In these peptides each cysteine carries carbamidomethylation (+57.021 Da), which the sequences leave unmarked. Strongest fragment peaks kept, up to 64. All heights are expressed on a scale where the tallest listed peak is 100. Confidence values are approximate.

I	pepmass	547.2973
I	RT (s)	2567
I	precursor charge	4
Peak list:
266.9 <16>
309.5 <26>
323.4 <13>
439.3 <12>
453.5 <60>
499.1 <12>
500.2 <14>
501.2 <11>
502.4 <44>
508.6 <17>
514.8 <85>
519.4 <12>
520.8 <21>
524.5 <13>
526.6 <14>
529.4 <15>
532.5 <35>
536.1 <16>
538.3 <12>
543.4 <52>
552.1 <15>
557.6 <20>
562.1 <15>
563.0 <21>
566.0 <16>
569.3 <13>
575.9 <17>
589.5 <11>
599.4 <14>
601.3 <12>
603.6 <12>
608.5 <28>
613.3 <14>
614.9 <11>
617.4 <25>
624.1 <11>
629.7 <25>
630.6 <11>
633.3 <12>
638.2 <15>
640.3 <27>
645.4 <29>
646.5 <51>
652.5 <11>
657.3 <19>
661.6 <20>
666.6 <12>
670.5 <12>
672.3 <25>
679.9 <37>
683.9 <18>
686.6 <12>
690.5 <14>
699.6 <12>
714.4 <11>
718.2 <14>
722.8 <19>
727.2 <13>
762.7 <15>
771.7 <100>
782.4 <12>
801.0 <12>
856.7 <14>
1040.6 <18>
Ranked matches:
  HISHGIPTKIISREDPETR | secure
Calculated mass: 2185.1604 Da
Error: -0.1 ppm
Cleavages seen: 8 of 18
Precursor neutral mass: 2185.160 Da
Order taken from the database: H1-I2, S3-H4, P7-K9, I11-E14, P16-R19
Matched peaks: b5(2+) 266.9, b6(2+) 323.4, y4 502.4, y13(3+) 514.8, b5 532.5, y9(2+) 552.1, y10(2+) 608.5, y5 617.4, b6 645.4, y17(3+) 646.5, y13(2+) 771.7, y15(2+) 856.7

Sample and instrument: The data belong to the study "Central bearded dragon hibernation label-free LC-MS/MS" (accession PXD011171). Source species: Pogona vitticeps. Tissue homogenized in RIPA buffer with protease inhibitors, trypsin digestion, nanoLC C18 60 min gradient, Orbitrap Fusion Lumos positive DDA, HCD with ion-trap MS2, label-free quantification, Mascot search. The enzyme used for digestion was trypsin. Acquired on Orbitrap Fusion Lumos. MS2 resolution: low (0.5 m/z tolerance).